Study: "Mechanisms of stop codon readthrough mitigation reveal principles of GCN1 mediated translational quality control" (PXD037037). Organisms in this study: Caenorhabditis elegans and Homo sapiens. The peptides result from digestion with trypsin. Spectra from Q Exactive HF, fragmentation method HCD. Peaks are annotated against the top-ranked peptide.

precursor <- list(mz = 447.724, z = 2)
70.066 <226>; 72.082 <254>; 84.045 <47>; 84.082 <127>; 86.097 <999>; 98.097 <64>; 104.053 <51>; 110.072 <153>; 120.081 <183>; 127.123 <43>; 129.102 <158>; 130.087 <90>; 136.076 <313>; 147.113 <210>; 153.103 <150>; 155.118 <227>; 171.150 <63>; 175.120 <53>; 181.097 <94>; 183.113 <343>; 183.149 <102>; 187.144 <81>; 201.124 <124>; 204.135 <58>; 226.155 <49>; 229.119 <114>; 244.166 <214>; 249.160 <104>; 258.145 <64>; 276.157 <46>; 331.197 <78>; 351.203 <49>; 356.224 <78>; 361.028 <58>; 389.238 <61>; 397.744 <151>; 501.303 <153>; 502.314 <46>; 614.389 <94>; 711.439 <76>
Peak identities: {"y1": 147.113, "y2": 204.135, "y3": 351.203, "b2": 229.119, "y1-H2O": 129.102, "y1-NH3": 130.087, "a2": 201.124, "imm. P": 70.066, "imm. K-NH3": 84.082, "imm. L/I": 86.097, "imm. M": 104.053, "imm. F": 120.081}
Sequence: LDMSPFGK
Conf.: firm
Runners-up: n/a
Modifications: none
Monoisotopic mass: 893.4317 Da
Share of listed intensity explained: 42%
Bonds covered: 4 of 7
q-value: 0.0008
Organism: Caenorhabditis elegans
Residues whose order the peaks leave open: L1-D2, M3-P5